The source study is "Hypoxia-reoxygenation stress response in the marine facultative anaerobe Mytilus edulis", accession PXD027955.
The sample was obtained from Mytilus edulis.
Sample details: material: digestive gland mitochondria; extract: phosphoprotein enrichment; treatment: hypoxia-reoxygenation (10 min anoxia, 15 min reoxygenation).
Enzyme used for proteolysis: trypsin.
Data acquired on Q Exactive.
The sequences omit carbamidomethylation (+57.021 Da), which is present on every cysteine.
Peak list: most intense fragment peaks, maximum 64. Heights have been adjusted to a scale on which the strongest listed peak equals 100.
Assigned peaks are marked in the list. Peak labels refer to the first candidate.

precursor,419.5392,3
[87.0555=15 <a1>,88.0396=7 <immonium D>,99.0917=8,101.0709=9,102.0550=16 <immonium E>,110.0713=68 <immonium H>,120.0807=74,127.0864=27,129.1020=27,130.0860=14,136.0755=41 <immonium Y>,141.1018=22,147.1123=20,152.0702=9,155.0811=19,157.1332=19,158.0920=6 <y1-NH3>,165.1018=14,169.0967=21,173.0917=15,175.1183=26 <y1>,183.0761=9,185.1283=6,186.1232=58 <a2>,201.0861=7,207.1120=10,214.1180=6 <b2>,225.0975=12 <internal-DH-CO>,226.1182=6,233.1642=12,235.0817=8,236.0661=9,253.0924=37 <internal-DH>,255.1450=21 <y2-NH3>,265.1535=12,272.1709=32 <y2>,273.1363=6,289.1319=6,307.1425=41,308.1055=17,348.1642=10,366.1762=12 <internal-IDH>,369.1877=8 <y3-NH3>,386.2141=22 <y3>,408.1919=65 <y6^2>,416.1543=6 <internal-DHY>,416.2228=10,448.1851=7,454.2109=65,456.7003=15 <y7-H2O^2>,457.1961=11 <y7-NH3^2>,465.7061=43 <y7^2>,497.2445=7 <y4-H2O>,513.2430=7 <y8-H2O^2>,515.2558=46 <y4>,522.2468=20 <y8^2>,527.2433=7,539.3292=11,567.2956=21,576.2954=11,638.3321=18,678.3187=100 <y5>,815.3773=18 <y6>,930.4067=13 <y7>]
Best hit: NVIDHYENPR 99%
PTMs: none
Elemental formula: C54H81N17O18
Theoretical neutral mass: 1255.5945 Da
Error: +1.0 ppm
Matched intensity: 55%
Protein: Iron-sulfur cluster assembly enzyme ISCU (MEDL_55083, A0A8S3UAT0)
Residues: 34-43
Observed mass: 1255.596 Da